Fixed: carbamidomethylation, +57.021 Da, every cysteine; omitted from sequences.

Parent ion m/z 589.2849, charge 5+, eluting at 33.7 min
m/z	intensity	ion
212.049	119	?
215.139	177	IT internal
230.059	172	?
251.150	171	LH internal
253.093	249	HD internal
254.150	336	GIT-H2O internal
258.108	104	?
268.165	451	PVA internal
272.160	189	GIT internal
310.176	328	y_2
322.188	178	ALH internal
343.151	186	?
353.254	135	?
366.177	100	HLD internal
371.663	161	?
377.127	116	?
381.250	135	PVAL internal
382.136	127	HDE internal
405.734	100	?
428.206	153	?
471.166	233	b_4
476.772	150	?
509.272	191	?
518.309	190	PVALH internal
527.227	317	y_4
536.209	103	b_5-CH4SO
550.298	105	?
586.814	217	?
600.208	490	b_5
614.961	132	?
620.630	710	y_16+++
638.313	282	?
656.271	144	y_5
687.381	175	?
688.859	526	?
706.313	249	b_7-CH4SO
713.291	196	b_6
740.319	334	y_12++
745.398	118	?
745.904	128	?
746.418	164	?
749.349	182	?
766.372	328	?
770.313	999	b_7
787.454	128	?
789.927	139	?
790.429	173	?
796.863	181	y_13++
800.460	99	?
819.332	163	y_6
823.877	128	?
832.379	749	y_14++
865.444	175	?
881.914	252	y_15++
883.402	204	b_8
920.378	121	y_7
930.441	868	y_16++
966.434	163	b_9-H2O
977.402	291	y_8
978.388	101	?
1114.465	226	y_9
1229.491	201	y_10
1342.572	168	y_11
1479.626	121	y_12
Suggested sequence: AM[Oxidation]HDELGITVPVALHLDHGTYEGCYK [99%]
Modified residues: oxidation on M2; Formula: C129H196N34O41S2; Order not shown by the fragments: A1-D4, T9-V10, G23-C24, Y25-K26

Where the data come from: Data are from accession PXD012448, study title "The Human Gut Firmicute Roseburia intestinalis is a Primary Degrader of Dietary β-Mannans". Sampled organism(s): Roseburia intestinalis L1-82. The sample: strain: L1-82; genome: PRJNA30005; medium: YCFA with 0.5% acetylated galactoglucomannan; time: mid-exponential phase. The proteins underwent trypsin digestion. Note that the data were acquired on Q Exactive with HCD fragmentation.